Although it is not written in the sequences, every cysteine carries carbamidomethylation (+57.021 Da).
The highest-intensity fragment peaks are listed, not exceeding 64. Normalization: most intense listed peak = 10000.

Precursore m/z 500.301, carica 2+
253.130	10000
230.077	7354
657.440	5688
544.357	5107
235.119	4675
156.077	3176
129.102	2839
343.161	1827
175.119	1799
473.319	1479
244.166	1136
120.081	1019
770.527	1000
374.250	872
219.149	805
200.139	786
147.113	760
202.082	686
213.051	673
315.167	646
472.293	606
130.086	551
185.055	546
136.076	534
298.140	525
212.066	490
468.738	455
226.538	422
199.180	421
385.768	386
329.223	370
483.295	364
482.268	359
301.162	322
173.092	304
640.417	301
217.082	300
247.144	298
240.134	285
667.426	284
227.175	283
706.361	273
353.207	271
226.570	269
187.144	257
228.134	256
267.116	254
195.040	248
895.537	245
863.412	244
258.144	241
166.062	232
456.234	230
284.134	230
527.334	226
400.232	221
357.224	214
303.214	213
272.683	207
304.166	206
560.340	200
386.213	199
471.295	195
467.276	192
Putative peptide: DNILAVAKR
Certainty: confident
Other contenders: none in contention
Chemical formula: C43H78N14O13
Calculated monoisotopic mass: 998.5873 Da
Intensity explained: 47%
Species: Fervidobacterium pennivorans
Residues the ladder does not order: D1-N2
Ions assigned: 230.077 [b2], 657.440 [y6], 544.357 [y5], 343.161 [b3], 175.119 [y1], 473.319 [y4], 770.527 [y7], 374.250 [y3], 200.139 [internal AK], 202.082 [a2], 213.051 [b2-NH3], 315.167 [a3], 212.066 [b2-H2O], 199.180 [internal IL-CO], 385.768 [y7++], 329.223 [y6++], 640.417 [y6-NH3], 227.175 [internal IL], 228.134 [internal NI], 527.334 [y5-NH3], 357.224 [y3-NH3], 303.214 [y2], 272.683 [y5++]

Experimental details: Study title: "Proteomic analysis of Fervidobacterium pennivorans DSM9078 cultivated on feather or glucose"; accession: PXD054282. The sample was prepared from Fervidobacterium pennivorans DSM 9078. The study asks which enzymes the thermophilic anaerobe Fervidobacterium pennivorans DSM 9078 uses to degrade chicken feather keratin. Cells were grown with feather or glucose as the sole carbon source, and both the cellular proteome and the exoproteome were analysed by label-free shotgun proteomics. Sample conditions: strain: DSM 9078; genome: CP003260. Enzyme: trypsin. Tandem mass spectra were obtained on Orbitrap Exploris 480.